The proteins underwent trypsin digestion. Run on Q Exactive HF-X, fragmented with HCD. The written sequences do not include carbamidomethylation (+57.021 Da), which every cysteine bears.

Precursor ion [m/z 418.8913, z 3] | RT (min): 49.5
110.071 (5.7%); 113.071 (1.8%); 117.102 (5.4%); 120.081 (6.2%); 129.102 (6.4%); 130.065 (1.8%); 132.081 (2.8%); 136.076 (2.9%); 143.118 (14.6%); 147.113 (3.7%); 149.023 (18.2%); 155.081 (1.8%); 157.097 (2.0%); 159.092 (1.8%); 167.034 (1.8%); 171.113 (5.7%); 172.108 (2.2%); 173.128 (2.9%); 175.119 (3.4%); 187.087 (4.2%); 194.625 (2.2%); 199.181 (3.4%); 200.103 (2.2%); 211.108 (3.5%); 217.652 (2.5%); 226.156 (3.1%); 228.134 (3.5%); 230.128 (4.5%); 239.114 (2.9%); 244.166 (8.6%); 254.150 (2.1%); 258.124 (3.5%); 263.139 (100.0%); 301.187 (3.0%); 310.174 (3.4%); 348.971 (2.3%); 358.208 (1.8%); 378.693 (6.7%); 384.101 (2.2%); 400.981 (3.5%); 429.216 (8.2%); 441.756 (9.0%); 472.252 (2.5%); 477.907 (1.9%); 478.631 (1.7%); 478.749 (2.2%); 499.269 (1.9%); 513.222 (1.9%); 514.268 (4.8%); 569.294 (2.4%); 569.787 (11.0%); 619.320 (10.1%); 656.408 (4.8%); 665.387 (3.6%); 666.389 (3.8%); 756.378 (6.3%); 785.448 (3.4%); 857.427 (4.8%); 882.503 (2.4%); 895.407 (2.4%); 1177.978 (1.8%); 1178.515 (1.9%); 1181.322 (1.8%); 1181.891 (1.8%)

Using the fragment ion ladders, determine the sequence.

The precursor appears at m/z 418.8913 with charge 3+; its neutral mass is 1253.652 Da.

y series (read from the C-terminus; start 19.018, water plus a proton):
y1 147.113: +128.095 = K
y2 244.166: +97.053 = P
y3 358.208: +114.042 = N
y4 472.252: +114.044 = N
y5 619.320: +147.068 = F
y6 756.378: +137.058 = H
y7 857.427: +101.049 = T
Remaining mass between the last y ion and MH+: 397.23 = a gap (residues unknown)

Sequence with mass gaps: {397.23}THFNNPK.

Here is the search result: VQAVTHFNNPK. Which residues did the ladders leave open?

VQAV accounts for the 397.23 gap (calc. 397.233).
Its calculated mass is 1253.652 Da, and the precursor gives 1253.652.

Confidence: 0.99
Matched peaks: 569.79: y10-NH3 2+, 619.32: y5, 244.17: y2, 429.22: y7 2+, 378.69: y6 2+, 129.10: y1-H2O, 756.38: y6, 120.08: F immonium, 110.07: H immonium, 857.43: y7, 514.27: y9 2+, 147.11: y1, 211.11: b2-NH3, 228.13: b2, 226.16: y2-H2O, 472.25: y4, 569.29: y10-H2O 2+, 478.75: y8 2+, 513.22: HFNN internal, 358.21: y3